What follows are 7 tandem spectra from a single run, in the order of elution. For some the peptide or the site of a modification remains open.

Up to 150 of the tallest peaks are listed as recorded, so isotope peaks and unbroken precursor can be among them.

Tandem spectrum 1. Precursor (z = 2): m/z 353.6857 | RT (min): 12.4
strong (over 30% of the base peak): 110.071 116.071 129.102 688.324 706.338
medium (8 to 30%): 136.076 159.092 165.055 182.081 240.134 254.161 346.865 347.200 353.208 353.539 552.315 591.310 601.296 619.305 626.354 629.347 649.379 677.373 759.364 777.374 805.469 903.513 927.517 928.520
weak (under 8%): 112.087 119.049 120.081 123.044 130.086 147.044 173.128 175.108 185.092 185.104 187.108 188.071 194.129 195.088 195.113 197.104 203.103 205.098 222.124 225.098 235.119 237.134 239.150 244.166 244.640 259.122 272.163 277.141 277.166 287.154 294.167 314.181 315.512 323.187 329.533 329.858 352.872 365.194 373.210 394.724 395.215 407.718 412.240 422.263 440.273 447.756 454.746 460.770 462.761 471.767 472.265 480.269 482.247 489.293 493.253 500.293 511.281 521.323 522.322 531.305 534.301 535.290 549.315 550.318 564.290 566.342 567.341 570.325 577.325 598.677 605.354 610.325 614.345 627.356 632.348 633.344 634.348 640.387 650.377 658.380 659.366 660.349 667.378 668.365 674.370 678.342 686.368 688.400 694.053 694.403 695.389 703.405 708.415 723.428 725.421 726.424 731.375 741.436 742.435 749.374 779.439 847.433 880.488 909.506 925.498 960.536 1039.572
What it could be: none found
Neutral mass: 705.357 Da
Part of the spectrum fits: RTHSHSAVY, charge 3, m/z 353.18; its peaks: y1 182.08 | b3 395.22 | b4 482.25 | b5 619.31 | b6 706.34 | b7 777.37

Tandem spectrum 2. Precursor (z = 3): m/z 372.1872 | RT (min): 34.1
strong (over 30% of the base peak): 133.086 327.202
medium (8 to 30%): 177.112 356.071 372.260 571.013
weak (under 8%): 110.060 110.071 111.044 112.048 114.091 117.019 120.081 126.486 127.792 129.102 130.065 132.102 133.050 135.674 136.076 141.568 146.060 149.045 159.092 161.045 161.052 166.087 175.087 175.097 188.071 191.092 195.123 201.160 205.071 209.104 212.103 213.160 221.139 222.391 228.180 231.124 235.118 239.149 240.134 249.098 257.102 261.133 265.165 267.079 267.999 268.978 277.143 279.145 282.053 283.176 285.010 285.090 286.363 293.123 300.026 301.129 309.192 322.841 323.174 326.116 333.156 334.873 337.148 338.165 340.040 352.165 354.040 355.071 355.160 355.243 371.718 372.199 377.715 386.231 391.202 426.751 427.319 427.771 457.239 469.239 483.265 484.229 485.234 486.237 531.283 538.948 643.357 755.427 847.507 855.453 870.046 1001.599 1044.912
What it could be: not identified
Neutral mass: 1113.540 Da

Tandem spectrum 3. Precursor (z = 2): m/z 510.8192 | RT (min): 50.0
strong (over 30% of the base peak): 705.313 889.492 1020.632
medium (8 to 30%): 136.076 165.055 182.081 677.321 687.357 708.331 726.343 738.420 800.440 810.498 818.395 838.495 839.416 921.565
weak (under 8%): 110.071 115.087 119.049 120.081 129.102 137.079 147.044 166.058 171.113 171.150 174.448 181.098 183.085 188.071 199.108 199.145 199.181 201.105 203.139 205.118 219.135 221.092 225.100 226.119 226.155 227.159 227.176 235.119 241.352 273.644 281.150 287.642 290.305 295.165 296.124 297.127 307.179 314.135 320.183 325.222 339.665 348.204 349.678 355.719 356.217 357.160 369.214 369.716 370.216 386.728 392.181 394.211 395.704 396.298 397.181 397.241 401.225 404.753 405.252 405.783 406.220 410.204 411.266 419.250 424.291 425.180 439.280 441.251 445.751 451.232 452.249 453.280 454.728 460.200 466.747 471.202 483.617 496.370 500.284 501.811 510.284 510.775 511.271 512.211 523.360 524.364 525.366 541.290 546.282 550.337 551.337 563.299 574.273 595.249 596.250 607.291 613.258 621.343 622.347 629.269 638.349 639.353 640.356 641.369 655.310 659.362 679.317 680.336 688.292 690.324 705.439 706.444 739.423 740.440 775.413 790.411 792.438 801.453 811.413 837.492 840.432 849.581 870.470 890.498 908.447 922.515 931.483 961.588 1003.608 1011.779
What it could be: no confident match
Neutral mass: 1019.624 Da
Part of the spectrum fits: MPQNPHIIA, charge 2, m/z 510.77; its peaks: y2 203.14 | b3 357.16 | y4 453.28 | b4 471.20 | y5 550.34 | b6 705.31 | y7 792.44 | b7 818.40 | y8 889.49 | b8 931.48

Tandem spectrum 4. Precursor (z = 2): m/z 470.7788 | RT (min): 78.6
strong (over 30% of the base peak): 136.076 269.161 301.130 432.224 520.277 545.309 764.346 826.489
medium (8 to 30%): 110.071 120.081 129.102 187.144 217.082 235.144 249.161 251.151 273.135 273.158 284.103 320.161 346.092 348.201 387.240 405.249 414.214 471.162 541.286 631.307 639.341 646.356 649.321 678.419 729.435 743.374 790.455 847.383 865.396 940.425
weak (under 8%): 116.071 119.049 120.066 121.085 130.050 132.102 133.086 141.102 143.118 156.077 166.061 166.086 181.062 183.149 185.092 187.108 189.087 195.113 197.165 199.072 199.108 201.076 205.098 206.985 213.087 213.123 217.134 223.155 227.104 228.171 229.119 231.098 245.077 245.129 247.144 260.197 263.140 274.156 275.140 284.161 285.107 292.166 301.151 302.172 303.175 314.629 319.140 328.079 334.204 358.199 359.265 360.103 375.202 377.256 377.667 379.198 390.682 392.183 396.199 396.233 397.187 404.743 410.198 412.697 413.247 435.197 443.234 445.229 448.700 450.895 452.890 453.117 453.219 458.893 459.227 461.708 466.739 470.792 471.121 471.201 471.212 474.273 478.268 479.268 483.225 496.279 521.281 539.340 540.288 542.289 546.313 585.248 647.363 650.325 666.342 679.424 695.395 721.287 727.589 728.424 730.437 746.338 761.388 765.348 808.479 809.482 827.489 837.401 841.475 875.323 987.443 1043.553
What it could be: {"VYGYVVKL": "good"}
Elemental formula: C47H73N9O11; Theoretical neutral mass: 939.5430 Da; Precursor mass error: +0.1 ppm; Explained intensity: 10%; From protein: Receptor-type tyrosine-protein phosphatase C (PTPRC, P08575); Position in protein: 881-888; Neutral mass: 939.543 Da
Interpreted peaks: immonium Y 136.08 | y6 678.42 | a2 235.14 | b3 320.16 | y2 260.20 | y7 841.48 | a3 292.17 | b4 483.23 | y3 359.27 | y1 132.10 | b2 263.14 | b2-H2O 245.13 | y6 iso1 679.42
Probably mixed in: KYLDEDTIYHL, charge 3, m/z 470.57; its peaks: y2 269.16 | b3 405.25 | y3 432.22 | b4 520.28 | y4 545.31 | y5 646.36 | b5 649.32 | y6 761.39 | b6 764.35 | b7 865.40

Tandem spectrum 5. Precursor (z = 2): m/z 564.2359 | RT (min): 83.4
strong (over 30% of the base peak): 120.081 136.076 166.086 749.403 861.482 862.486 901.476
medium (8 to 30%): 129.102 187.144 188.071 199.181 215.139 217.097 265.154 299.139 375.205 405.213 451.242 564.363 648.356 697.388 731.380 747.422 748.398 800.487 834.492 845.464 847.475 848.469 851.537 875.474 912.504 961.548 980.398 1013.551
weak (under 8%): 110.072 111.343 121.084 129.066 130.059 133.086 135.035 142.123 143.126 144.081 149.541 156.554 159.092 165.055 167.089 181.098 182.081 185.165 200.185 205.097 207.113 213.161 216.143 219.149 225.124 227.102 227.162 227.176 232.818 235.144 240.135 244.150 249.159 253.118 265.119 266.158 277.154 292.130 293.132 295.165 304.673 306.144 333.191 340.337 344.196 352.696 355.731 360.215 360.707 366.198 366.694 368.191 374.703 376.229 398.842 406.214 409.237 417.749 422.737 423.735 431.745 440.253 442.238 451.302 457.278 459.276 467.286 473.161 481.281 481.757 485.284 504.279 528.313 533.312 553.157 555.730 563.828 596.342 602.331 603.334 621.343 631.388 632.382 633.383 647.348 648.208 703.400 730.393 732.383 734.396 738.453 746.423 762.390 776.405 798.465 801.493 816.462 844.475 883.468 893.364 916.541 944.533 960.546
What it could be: no reliable match
Neutral mass: 1126.457 Da

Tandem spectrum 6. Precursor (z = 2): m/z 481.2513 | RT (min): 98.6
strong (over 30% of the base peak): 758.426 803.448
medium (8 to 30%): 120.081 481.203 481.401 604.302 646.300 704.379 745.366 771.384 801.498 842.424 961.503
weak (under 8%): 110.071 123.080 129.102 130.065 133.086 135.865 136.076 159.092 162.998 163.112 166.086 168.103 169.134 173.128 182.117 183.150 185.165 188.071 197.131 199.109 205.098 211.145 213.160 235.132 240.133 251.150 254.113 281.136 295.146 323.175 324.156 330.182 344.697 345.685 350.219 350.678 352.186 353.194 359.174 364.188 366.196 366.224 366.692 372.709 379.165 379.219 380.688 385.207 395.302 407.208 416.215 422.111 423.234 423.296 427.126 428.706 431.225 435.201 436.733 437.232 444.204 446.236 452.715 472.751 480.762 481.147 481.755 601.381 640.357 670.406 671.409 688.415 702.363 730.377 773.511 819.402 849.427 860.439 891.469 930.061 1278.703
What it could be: unassigned
Neutral mass: 960.488 Da

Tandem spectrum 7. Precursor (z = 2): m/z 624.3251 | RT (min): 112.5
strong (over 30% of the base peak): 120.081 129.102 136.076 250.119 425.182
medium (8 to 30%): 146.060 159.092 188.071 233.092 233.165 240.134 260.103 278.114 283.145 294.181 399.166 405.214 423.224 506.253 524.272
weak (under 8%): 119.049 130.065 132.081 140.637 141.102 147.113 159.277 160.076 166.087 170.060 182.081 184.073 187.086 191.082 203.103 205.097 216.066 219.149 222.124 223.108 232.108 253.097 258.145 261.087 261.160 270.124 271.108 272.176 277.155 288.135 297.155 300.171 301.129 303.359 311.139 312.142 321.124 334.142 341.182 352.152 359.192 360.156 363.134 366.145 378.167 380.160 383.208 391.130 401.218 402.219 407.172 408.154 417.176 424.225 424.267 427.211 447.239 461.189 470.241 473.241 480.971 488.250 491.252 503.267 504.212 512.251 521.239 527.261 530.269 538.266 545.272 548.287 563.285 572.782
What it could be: no reliable match
Neutral mass: 1246.636 Da

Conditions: The sample was prepared from Homo sapiens. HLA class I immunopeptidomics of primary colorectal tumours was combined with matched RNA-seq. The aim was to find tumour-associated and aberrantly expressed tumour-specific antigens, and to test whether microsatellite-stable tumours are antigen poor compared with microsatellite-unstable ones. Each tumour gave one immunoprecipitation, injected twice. Sample details: material: primary tumor tissue (colon); clinical group: colorectal adenocarcinoma; extract: HLA class I peptides (W6/32 immunoprecipitation). Note that the peptides were measured with no protease digestion. Instrument of acquisition: Orbitrap Ascend.